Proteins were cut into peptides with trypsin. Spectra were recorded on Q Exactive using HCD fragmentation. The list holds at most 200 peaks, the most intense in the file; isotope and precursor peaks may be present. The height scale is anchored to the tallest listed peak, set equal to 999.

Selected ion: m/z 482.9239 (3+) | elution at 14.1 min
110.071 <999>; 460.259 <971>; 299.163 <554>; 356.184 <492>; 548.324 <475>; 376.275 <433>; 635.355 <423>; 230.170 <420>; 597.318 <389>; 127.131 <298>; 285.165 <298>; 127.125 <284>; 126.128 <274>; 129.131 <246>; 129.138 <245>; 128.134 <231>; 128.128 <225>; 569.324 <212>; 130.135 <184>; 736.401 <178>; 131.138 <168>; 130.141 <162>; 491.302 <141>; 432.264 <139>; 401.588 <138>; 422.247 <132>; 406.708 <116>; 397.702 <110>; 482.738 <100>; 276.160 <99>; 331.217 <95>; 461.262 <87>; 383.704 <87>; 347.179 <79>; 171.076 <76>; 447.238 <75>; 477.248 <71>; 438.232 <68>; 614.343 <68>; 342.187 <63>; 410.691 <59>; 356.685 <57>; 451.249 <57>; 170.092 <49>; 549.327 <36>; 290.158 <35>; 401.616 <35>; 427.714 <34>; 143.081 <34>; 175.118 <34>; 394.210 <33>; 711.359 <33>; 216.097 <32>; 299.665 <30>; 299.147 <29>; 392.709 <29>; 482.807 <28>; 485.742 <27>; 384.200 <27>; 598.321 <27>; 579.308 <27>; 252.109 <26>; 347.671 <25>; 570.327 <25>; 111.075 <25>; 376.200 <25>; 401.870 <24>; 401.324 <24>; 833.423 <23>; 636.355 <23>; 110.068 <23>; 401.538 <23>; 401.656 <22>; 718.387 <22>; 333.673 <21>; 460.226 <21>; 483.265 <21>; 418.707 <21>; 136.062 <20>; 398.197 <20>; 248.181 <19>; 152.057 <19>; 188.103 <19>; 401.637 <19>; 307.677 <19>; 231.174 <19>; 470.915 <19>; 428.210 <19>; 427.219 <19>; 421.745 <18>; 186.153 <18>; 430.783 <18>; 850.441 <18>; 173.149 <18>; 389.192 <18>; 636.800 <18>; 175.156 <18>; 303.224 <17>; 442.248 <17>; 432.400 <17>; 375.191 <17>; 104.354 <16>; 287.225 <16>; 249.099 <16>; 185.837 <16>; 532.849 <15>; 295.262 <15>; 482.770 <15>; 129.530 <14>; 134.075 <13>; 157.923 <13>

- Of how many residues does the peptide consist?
  Peptide length = 9 residues.

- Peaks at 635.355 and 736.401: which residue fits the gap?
  The interval measures 101.046 and matches threonine (T), residue mass 101.048.

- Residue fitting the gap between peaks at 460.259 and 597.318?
  The distance between the peaks is 137.059, which fits the residue mass of histidine (H), 137.059.

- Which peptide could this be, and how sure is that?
  * (+229.16)-TEHNTSGDK(+229.16) (99%)

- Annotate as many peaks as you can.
  110.071: immonium H
111.075: immonium H isotope
126.128: tag reporter
127.125: tag reporter
127.131: tag reporter
128.128: tag reporter
128.134: tag reporter
129.131: tag reporter
129.138: tag reporter
130.135: tag reporter
130.141: tag reporter
131.138: tag reporter
188.103: internal-NT-CO
216.097: internal-NT
230.170: intact tag
231.174: intact tag isotope
252.109: internal-HN
290.158: b3-H2O++
299.163: b3++
299.665: b3++ isotope
303.224: a1
331.217: b1
347.179: b4-H2O++
347.671: b4-NH3++
356.184: b4++
356.685: b4++ isotope
376.275: y1
397.702: b5-H2O++
398.197: b5-NH3++
406.708: b5++
432.264: a2
442.248: b2-H2O
460.259: b2
461.262: b2 isotope
477.248: precursor-NH3+++
485.742: y7-NH3++
491.302: y2
548.324: y3
549.327: y3 isotope
569.324: a3
570.327: a3 isotope
579.308: b3-H2O
597.318: b3
598.321: b3 isotope
635.355: y4
636.355: y4 isotope
711.359: b4
718.387: y5-H2O
736.401: y5
833.423: y6-NH3
850.441: y6

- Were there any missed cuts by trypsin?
  There are none.

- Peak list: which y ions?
  y1, y2, y3, y4, y5 and y6.

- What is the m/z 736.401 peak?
  m/z 736.401: y5, the last 5 residues (TSGDK), charge 1+.

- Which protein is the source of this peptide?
  STE20-like serine/threonine-protein kinase (Slk, O08815), residues 367 to 375.